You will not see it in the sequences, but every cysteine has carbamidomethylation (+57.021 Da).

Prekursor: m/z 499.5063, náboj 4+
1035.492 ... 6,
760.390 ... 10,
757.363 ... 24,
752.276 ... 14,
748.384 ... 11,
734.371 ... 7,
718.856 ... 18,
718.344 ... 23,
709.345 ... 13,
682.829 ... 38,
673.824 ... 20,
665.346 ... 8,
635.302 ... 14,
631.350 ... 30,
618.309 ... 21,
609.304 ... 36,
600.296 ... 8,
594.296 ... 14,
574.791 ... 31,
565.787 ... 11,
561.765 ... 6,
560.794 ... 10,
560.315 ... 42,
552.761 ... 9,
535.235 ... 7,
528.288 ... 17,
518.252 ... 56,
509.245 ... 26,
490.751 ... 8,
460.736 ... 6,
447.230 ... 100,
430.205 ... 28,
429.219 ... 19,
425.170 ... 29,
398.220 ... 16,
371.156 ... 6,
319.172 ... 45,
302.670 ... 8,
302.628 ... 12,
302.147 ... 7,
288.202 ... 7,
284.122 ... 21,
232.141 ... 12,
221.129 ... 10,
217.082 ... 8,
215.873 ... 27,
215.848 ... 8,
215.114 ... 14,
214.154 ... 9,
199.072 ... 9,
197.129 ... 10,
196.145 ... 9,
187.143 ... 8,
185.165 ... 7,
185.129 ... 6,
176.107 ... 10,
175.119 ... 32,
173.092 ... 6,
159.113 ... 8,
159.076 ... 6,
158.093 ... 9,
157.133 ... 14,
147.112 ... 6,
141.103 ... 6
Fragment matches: 175.119 = y1+ +R | 232.141 = y2+ +G | 319.172 = y3+ +S | 447.230 = y4+ +Q | 560.315 = y5+ +L | 631.350 = y6+ +A | 760.390 = y7+ +E | 734.371 = y14++ | 528.288 = b4+ | 665.346 = b5+ +H | 460.736 = b8++ +SPA | 1035.492 = b9+ +D | 518.252 = b9++ | 574.791 = b10++ +L | 618.309 = b11++ +S | 682.829 = b12++ +E | 718.344 = b13++ +A | 158.093 = y1-NH3+ | 215.114 = y2-NH3+ | 302.147 = y3-NH3+ | 429.219 = y4-H2O+ | 430.205 = y4-NH3+ | 509.245 = b9-H2O++ | 565.787 = b10-H2O++ | 609.304 = b11-H2O++ | 673.824 = b12-H2O++ | 709.345 = b13-H2O++ | 157.133 = int AL-CO | 185.129 = int AL | 199.072 = int SE-H2O | 217.082 = int SE | 284.122 = int PAD | 371.156 = int SPAD
Candidate sequences:
1. KRQDHSPADLSEALQSGR: near certain
Theoretical neutral mass: 1993.9930 Da; Error: +1.6 ppm; Explained intensity: 68%; Cleavages seen: 12 of 17; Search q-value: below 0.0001; Residues the ladder does not order: K1-D4, S6-A8

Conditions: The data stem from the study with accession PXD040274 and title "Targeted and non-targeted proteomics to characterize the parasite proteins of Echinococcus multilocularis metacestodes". The sample was prepared from Echinococcus multilocularis. The sample: material: metacestode vesicle tissue; method: nanoLC C18, Q Exactive, data-dependent label-free. The peptides come from proteins digested with trypsin. Fragmentation technique: HCD.